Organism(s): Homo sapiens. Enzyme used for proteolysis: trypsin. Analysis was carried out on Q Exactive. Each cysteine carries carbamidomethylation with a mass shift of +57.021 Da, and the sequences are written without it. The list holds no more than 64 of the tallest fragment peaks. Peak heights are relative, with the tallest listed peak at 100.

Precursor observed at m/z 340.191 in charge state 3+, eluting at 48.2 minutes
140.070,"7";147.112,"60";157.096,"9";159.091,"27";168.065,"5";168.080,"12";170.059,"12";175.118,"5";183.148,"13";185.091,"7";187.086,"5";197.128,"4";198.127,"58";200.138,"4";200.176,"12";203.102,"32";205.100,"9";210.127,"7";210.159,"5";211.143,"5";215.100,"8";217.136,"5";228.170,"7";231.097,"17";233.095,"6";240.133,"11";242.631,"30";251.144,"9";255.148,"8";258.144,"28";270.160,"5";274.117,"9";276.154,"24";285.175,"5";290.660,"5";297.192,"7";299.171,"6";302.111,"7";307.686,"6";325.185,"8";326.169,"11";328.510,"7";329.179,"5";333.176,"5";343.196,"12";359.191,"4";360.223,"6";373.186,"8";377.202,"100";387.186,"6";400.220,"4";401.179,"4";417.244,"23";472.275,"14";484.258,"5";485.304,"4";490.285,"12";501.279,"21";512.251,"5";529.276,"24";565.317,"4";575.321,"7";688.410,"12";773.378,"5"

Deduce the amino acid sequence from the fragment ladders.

The 3+ precursor ion, m/z 340.191, has neutral mass 1017.551 Da.

y series, read from the C-terminus, beginning at water plus a proton (19.018):
y1 147.112: +128.094 = K
y2 276.154: +129.042 = E
y3 377.202: +101.048 = T
y4 490.285: +113.083 = L/I
What remains between the final y ion and the whole peptide (MH+)? 528.27 = residues left unassigned

For the b series, read from the N-terminus and start from a proton (1.007):
b2 228.170: +227.163 = a mass that would fit K + V
b3 343.196: +115.026 = D
b4 529.276: +186.080 = W

Result: <227.163>DWLTEK, incomplete where a mass is shown. I and L are not distinguished.

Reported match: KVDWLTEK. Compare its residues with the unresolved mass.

227.163 Da is KV, whose residues add up to 227.163.
Its calculated mass is 1017.549 Da, and the precursor gives 1017.551.

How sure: 99%
Peak identities: y1 147.112, y2 276.154, y3 377.202, y4 490.285, b2 228.170, b3 343.196, b4 529.276, y2-H2O 258.144, y3-H2O 359.191, y4-H2O 472.275, y6-H2O 773.378, b2-H2O 210.159, b2-NH3 211.143, b3-H2O 325.185, b3-NH3 326.169, b4-NH3 512.251, a2 200.176, a4 501.279, TE-CO internal 203.102, VD internal 215.100, TE internal 231.097, DW-CO internal 274.117, DW internal 302.111, VDW internal 401.179, immonium W 159.091